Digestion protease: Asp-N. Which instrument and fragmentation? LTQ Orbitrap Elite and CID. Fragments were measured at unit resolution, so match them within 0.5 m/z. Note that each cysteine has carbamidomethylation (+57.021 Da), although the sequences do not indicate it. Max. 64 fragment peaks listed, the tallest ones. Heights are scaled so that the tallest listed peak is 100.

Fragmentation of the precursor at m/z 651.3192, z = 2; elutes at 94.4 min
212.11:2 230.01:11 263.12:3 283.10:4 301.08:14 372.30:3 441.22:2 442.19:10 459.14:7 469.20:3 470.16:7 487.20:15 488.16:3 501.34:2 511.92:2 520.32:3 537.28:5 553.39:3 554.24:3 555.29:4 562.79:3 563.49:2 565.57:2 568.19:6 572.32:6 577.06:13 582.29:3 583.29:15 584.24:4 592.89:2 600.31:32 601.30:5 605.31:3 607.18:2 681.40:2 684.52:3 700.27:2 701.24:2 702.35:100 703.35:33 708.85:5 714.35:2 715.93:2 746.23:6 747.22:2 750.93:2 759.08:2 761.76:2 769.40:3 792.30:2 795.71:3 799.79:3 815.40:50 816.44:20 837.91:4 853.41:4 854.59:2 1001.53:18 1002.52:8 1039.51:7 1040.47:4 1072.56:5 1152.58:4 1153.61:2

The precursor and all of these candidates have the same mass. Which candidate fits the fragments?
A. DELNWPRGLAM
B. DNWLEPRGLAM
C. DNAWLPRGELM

C, DNAWLPRGELM. The b and y ions that match come to 2 for A, 5 for B and 17 for C.

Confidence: 99%
Ions assigned: 263.12 = y2; 605.31 = y5; 702.35 = y6; 815.40 = y7; 1001.53 = y8; 501.34 = y8(2+); 1072.56 = y9; 230.01 = b2; 301.08 = b3; 487.20 = b4; 600.31 = b5; 853.41 = b7; 1039.51 = b9; 1152.58 = b10; 577.06 = b10(2+); 212.11 = b2-H2O; 283.10 = b3-H2O; 469.20 = b4-H2O; 470.16 = b4-NH3; 582.29 = b5-H2O; 583.29 = b5-NH3; 459.14 = a4; 572.32 = a5; 488.16 = b4 iso1; 584.24 = b5-NH3 iso1; 601.30 = b5 iso1; 703.35 = y6 iso1; 816.44 = y7 iso1; 854.59 = b7 iso1; 1002.52 = y8 iso1; 1040.47 = b9 iso1; 1153.61 = b10 iso1